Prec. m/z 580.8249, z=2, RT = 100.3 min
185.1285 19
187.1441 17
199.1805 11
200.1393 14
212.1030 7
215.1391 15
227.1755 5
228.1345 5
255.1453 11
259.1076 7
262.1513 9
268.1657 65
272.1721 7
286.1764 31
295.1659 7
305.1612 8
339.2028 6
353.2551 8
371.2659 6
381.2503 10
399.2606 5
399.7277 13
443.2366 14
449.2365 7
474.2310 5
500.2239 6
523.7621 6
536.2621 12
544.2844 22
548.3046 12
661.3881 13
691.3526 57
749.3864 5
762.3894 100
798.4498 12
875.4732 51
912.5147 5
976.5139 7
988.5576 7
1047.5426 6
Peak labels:
185.1285 internal IA
187.1441 internal TI-28
199.1805 internal II-28
212.1030 internal NP
215.1391 internal TI
227.1755 internal II
255.1453 y2-17
268.1657 b3-18
272.1721 y2
286.1764 b3
371.2659 a4
381.2503 b4-18
399.2606 b4
443.2366 y4
544.2844 y5
691.3526 y6
762.3894 y7
875.4732 y8
988.5576 y9
Best match: ATIIAFTGNPR (confidence 99%)
Formula: C52H85N15O15; Share of listed intensity explained: 73%; Backbone bonds with an ion: 7 of 10; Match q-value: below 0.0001; Protein match: Carbohydrate isomerase, KpsF/GutQ family (CT0270, Q8KFQ2); Location: 95-105; Neutral mass: 1159.635 Da; Stretches of unproven order: A1-T2, G8-N9, P10-R11

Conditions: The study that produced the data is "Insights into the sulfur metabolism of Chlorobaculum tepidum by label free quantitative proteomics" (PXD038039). Sample: Chlorobaculum tepidum TLS. Sample conditions: material: whole cell lysate; time: 40 hours post incubation. Digestion was done with trypsin. Fragmentation technique: HCD.